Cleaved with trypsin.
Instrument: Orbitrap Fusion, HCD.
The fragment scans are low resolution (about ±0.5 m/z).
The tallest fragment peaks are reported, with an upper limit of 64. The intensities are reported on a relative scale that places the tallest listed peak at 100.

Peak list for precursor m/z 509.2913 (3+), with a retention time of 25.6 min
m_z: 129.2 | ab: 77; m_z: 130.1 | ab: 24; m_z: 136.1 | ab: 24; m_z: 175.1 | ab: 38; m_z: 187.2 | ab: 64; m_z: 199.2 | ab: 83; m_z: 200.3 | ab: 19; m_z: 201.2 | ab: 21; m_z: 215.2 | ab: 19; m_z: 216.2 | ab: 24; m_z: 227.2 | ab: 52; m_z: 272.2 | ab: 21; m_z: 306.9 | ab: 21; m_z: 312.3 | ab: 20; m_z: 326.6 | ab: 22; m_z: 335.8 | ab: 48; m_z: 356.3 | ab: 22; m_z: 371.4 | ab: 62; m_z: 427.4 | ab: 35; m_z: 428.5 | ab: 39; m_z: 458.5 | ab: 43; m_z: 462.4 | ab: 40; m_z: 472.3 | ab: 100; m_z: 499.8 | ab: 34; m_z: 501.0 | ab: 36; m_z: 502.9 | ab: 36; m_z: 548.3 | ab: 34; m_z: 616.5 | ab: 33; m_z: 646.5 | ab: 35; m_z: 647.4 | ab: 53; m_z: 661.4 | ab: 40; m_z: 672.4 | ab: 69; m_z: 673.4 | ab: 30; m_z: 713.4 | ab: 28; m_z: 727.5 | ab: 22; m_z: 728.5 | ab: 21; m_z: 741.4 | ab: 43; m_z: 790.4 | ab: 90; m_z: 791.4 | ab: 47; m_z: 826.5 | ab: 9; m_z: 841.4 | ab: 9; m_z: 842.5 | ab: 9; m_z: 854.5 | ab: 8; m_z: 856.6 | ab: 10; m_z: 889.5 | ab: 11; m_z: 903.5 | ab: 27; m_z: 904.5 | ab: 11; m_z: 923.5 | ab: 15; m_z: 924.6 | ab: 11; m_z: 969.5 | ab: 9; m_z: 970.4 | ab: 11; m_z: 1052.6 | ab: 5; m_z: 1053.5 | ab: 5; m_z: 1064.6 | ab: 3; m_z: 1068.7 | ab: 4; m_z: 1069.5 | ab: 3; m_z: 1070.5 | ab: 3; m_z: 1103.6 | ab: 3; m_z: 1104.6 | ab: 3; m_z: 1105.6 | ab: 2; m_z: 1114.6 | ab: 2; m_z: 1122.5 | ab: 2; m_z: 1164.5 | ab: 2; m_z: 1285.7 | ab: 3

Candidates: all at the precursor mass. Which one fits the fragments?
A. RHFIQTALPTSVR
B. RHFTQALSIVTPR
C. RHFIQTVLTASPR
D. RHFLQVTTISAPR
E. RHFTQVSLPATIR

B, that is, RHFTQALSIVTPR. Compare the matched b and y ions: 7 for A, 14 for B, 6 for C, 6 for D and 6 for E.

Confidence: near certain, 99%
Labelled peaks: [(129.2, "a(1)"), (175.1, "y(1)"), (187.2, "y(3)²⁺"), (272.2, "y(2)"), (335.8, "b(5)²⁺"), (356.3, "y(3)-NH3"), (371.4, "b(6)²⁺"), (462.4, "b(8)-H2O²⁺"), (472.3, "y(4)"), (672.4, "y(6)"), (673.4, "y(6) M+1"), (741.4, "b(6)"), (854.5, "b(7)"), (856.6, "y(8)"), (923.5, "b(8)-H2O"), (1068.7, "y(10)-NH3")]